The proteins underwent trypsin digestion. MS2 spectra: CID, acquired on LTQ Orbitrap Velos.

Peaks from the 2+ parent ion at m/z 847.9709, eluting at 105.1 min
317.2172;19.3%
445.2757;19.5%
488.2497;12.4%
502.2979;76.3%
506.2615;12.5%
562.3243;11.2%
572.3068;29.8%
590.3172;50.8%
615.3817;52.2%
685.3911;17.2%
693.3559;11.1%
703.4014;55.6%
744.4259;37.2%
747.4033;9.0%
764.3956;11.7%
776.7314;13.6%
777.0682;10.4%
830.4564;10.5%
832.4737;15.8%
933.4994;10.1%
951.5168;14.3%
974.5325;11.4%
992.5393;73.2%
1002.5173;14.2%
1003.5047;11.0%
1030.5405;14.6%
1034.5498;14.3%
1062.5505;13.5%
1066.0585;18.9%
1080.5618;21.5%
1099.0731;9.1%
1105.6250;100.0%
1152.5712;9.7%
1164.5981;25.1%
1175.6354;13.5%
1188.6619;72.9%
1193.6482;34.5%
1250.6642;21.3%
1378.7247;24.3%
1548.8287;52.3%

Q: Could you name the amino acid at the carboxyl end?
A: K = lysine.

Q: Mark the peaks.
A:
1105.6250,y10
502.2979,y5
992.5393,y9
703.4014,b6
1548.8287,b14
615.3817,y6
590.3172,b5
744.4259,y7
1193.6482,b10
572.3068,b5-H2O
1378.7247,b12
1080.5618,b9
1250.6642,b11
445.2757,y4
317.2172,y3
685.3911,b6-H2O
951.5168,b8
1175.6354,b10-H2O
1062.5505,b9-H2O
974.5325,y9-H2O
562.3243,a5
933.4994,b8-H2O

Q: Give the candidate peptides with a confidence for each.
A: FLDTILFTEIGQGLK
Est. probability: 99%
Runners-up: none

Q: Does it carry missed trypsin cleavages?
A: None present.